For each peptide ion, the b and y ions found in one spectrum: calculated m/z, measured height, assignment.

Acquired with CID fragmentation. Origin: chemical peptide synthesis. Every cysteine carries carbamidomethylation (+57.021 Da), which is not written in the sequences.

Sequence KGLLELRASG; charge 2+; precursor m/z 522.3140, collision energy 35
163.071   0.01 = y2, 186.124   0.02 = b2, 234.108   0.01 = y3, 252.150   0.01 = y5++, 271.171   0.01 = b5++, 299.208   0.07 = b3
327.713   0.01 = b6++, 373.214   0.01 = y7++, 390.210   0.08 = y4, 405.763   0.09 = b7++, 412.292   0.13 = b4, 429.756   0.01 = y8++
441.282   0.06 = b8++, 458.267   0.01 = y9++, 484.798   0.17 = b9++, 503.294   0.42 = y5, 541.334   0.10 = b5, 632.336   0.46 = y6
654.419   0.04 = b6, 745.420   0.46 = y7, 810.520   0.01 = b7, 858.504   0.22 = y8, 881.557   0.01 = b8, 915.526   1.00 = y9
968.589   0.01 = b9

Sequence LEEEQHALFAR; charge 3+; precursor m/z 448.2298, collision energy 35
175.119   0.01 = y1, 197.116   0.03 = y3++, 243.134   0.26 = b2, 246.156   0.01 = y2, 253.658   0.01 = y4++, 289.176   0.01 = y5++
357.706   0.02 = y6++, 372.177   0.02 = b3, 383.672   0.03 = b6++, 393.224   0.05 = y3, 419.190   0.04 = b7++, 421.735   0.04 = y7++
475.733   0.01 = b8++, 486.257   0.05 = y8++, 501.219   0.02 = b4, 506.309   0.05 = y4, 549.267   0.01 = b9++, 550.778   1.00 = y9++
577.346   0.04 = y5, 584.785   0.01 = b10++, 615.299   0.31 = y10++, 629.278   0.01 = b5, 714.405   0.01 = y6, 766.337   0.01 = b6
837.374   0.01 = b7, 842.463   0.01 = y7, 950.458   0.01 = b8, 971.506   0.01 = y8

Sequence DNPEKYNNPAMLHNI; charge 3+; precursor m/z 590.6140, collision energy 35
192.106   0.01 = y3++, 230.077   0.15 = b2, 246.145   0.02 = y2, 248.648   0.01 = y4++, 292.637   0.01 = b5++, 314.168   0.02 = y5++
327.130   0.01 = b3, 349.686   0.01 = y6++, 374.169   0.01 = b6++, 383.204   0.06 = y3, 431.190   0.02 = b7++, 455.234   0.06 = y8++
456.173   0.03 = b4, 496.288   0.20 = y4, 512.256   0.03 = y9++, 536.738   0.14 = b9++, 572.257   0.36 = b10++, 627.328   0.50 = y5
637.777   0.08 = b11++, 657.835   0.03 = y11++, 694.319   0.04 = b12++, 698.365   0.13 = y6, 722.356   0.06 = y12++, 747.331   0.65 = b6
762.849   0.44 = b13++, 770.882   1.00 = y13++, 795.418   0.30 = y7, 819.870   0.09 = b14++, 827.904   0.01 = y14++, 861.374   0.04 = b7
909.461   0.02 = y8, 975.417   0.14 = b8, 1023.504   0.01 = y9, 1072.469   0.01 = b9, 1143.506   0.01 = b10, 1186.567   0.01 = y10
1274.547   0.01 = b11, 1387.631   0.01 = b12

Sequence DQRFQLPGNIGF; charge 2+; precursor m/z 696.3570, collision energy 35
223.108   0.01 = y2, 244.093   0.01 = b2, 336.192   0.02 = y3, 400.194   0.02 = b3, 443.233   0.01 = b7++, 450.235   0.01 = y4
471.743   0.01 = b8++, 507.256   0.01 = y5, 528.765   0.06 = b9++, 547.262   0.02 = b4, 585.307   0.82 = b10++, 604.309   0.97 = y6
613.817   0.28 = b11++, 638.844   0.02 = y11++, 675.321   0.17 = b5, 717.393   0.16 = y7, 788.405   1.00 = b6, 845.452   0.02 = y8
885.458   0.02 = b7, 942.479   0.01 = b8, 992.520   0.03 = y9, 1056.522   0.07 = b9, 1148.621   0.01 = y10, 1169.606   0.02 = b10
1226.628   0.01 = b11, 1276.680   0.01 = y11

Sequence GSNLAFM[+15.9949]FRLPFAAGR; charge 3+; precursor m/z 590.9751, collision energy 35
175.119   0.01 = y1, 232.140   0.01 = y2, 259.104   0.04 = b3, 261.145   0.01 = y5++, 303.178   0.01 = y3, 309.672   0.09 = y6++
366.214   0.02 = y7++, 372.188   0.09 = b4, 374.215   0.03 = y4, 443.225   0.10 = b5, 444.264   0.06 = y8++, 517.798   0.12 = y9++
520.753   0.07 = b9++, 521.283   0.07 = y5, 577.295   0.21 = b10++, 591.316   0.01 = y10++, 618.336   0.19 = y6, 625.821   0.02 = b11++
664.850   0.78 = y11++, 699.355   0.02 = b12++, 700.369   1.00 = y12++, 731.420   0.06 = y7, 734.874   0.02 = b13++, 737.329   0.03 = b7
756.911   0.10 = y13++, 770.392   0.01 = b14++, 798.903   0.01 = b15++, 813.932   0.09 = y14++, 857.448   0.01 = y15++, 884.397   0.01 = b8
887.521   0.01 = y8, 1034.589   0.01 = y9, 1040.498   0.01 = b9, 1153.582   0.03 = b10, 1328.693   0.01 = y11